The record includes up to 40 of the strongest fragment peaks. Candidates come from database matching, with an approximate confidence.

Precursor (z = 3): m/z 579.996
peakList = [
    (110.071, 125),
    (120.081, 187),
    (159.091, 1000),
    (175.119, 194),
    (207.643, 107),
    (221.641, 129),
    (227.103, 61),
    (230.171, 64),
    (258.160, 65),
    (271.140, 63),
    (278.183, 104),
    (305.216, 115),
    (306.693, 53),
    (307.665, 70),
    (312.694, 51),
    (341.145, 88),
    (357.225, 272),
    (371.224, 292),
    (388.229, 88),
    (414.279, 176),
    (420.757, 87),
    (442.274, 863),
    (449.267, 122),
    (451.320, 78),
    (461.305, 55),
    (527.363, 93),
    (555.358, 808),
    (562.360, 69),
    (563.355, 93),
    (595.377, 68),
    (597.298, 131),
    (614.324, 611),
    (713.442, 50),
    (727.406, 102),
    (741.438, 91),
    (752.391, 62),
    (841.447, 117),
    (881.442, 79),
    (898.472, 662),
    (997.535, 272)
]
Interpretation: [TMTpro]-HLWVGNLPENVR, 0.99
Calculated mass: 1736.9647 Da
Cleavages seen: 9 of 11
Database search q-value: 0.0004
From protein: Msx2-interacting protein (SPEN, Q96T58)
Measured neutral mass: 1736.966 Da
Order not shown by the fragments: P8-E9, N10-V11
Peak assignments:
- 175.119: y1
- 388.229: y3
- 614.324: y5
- 307.665: y5 2+
- 727.406: y6
- 841.447: y7
- 898.472: y8
- 997.535: y9
- 442.274: b1
- 221.641: b1 2+
- 555.358: b2
- 278.183: b2 2+
- 741.438: b3
- 371.224: b3 2+
- 420.757: b4 2+
- 449.267: b5 2+
- 597.298: y5-NH3
- 881.442: y8-NH3
- 414.279: a1
- 527.363: a2
- 713.442: a3
- 227.103: int(PE)
- 271.140: int(VGN)
- 341.145: int(PEN)
- 110.071: imm H
- 159.091: imm W
- 305.216: whole tag

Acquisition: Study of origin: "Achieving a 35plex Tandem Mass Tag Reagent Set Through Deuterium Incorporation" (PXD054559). Sampled organism(s): Homo sapiens. Recorded for this sample: material: cells. The sample was digested using trypsin. Dissociation method: HCD.